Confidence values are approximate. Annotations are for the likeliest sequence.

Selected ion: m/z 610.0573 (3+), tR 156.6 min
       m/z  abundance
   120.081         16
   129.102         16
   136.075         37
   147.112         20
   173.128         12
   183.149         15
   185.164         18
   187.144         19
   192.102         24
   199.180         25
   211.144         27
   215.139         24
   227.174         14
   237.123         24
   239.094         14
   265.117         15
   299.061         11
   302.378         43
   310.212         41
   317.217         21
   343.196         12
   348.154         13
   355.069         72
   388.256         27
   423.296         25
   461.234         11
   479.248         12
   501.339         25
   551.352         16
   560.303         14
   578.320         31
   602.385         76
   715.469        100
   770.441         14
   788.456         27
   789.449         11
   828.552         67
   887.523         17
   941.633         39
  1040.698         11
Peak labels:
- y1, 147.112
- y3, 317.217
- y4, 388.256
- y5, 501.339
- y6, 602.385
- y7, 715.469
- y8, 828.552
- y9, 941.633
- y10, 1040.698
- b2, 265.117
- b4, 479.248
- b5, 578.320
- b7, 788.456
- b8, 887.523
- y1-18, 129.102
- b3-18, 348.154
- b4-18, 461.234
- b5-18, 560.303
- b7-18, 770.441
- a2, 237.123
- PL-28 internal, 183.149
- TL-28 internal, 187.144
- II-28 internal, 199.180
- PL internal, 211.144
- TL internal, 215.139
- II internal, 227.174
- LVP internal, 310.212
- TIAG internal, 343.196
- LVPL internal, 423.296
- immonium Y, 136.075
- b7 isotope, 789.449
Leading candidate: YTTLVPLVIILTIAGIK
Confidence: 0.99
PTMs: none
Elemental formula: C89H154N18O22
Calculated monoisotopic mass: 1827.1485 Da
Precursor error: +0.9 ppm
Matched intensity: 79%
Backbone bonds with an ion: 12 of 16
Measured neutral mass: 1827.150 Da
Order not fixed by the main ion series: Y1-T2, T3-L4, P6-L7, G15-I16

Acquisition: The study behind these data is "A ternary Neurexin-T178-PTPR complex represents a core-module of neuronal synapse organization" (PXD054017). The study covers Mus musculus and Rattus norvegicus. Sample conditions: material: brain membrane fraction; treatment: none (input membranes); method: Q Exactive HF-X, HCD top25. Proteins were cut into peptides with trypsin. The experiment used HCD for fragmentation.